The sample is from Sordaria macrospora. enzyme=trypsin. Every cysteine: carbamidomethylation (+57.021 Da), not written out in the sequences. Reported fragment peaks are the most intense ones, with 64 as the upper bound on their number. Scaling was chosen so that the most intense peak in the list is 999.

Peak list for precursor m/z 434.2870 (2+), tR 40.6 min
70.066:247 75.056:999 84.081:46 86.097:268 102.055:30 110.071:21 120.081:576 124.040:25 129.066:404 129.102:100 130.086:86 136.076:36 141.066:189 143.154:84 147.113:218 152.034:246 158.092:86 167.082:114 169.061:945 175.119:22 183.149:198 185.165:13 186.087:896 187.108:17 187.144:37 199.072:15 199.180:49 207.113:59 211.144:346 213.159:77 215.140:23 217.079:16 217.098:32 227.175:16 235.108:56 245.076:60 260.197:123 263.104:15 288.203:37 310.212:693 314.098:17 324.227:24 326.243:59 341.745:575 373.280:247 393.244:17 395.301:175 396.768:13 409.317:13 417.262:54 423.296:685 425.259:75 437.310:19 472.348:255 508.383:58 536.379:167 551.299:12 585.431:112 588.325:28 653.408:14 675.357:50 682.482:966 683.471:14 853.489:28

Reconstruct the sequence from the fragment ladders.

With a charge of 2+, the precursor at m/z 434.2870 amounts to 866.559 Da as a neutral molecule.

With water plus a proton (19.018) as the starting point, the y ladder from the C-terminus reads:
y1 147.113: +128.095 = K
y2 260.197: +113.084 = L/I
y3 373.280: +113.083 = L/I
y4 472.348: +99.068 = V
y5 585.431: +113.083 = L/I
y6 682.482: +97.051 = P
Last y -> MH+ (whole peptide): 185.08 = perhaps A + N, or G + Q (order unknown)

That gives {185.08}PLVLLK; these steps do not settle the rest. Mass does not tell L from I, so L stands for either.

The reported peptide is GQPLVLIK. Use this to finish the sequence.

GQ weighs 185.080, for the gap of 185.08.
Total: 866.559 Da calculated, 866.559 Da from the precursor.

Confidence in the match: 99%
Annotation: 70.066 is Imm-P, 84.081 is Imm-K-17, 86.097 is Imm-L/I, 129.102 is y1-18, 130.086 is y1-17, 147.113 is y1, 158.092 is a2, 169.061 is b2-17, 183.149 is int. PL-28, 185.165 is int. LV-28, 186.087 is b2, 199.180 is int. LI-28, 211.144 is int. PL, 213.159 is int. LV, 227.175 is int. LI, 260.197 is y2, 310.212 is int. PLV, 326.243 is int. LVL, 341.745 is y6^2, 373.280 is y3, 423.296 is int. PLVL, 472.348 is y4, 536.379 is int. PLVLI, 585.431 is y5, 682.482 is y6